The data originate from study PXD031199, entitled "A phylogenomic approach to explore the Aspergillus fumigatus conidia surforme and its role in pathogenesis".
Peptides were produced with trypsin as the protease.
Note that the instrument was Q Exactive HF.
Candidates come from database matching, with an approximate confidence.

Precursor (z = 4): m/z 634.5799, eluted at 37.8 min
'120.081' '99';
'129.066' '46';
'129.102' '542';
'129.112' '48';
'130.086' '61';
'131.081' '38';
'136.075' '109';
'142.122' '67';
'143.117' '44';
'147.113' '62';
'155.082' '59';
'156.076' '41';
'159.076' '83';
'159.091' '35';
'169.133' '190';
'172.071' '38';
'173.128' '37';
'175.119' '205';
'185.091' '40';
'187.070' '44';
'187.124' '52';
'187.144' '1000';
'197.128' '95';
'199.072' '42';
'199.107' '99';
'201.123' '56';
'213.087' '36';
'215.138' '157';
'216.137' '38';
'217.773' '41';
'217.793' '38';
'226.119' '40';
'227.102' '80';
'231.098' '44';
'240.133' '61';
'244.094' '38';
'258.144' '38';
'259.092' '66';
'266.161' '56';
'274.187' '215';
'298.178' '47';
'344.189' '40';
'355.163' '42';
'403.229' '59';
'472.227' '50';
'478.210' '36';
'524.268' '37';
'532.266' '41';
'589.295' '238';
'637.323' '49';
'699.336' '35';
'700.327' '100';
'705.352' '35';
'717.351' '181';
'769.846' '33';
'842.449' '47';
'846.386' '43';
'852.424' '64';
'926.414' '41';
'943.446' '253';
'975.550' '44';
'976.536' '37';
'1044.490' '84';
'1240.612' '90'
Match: TIEELHKTSQKPVTPEQGEEVR, 0.99
Elemental formula: C108H179N31O39
Explained intensity: 62%
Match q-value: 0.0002
Precursor neutral mass: 2534.290 Da
Annotated peaks:
175.12  y1 +R
274.19  y2 +V
403.23  y3 +E
532.27  y4 +E
589.30  y5 +G
717.35  y6 +Q
846.39  y7 +E
943.45  y8 +P
472.23  y8^2+
1044.49  y9 +T
1240.61  y11 +PV
215.14  b2 +TI
699.34  y6-18
700.33  y6-17
926.41  y8-17
197.13  b2-18
705.35  b6-18
187.14  a2
159.08  int. GE-28
173.13  int. VT-28
187.07  int. GE
199.11  int. TP
201.12  int. VT
227.10  int. PE
231.10  int. EE-28
259.09  int. EE
266.16  int. HK
298.18  int. PVT
355.16  int. PEQ
524.27  int. PVTPE
129.11  imm(R)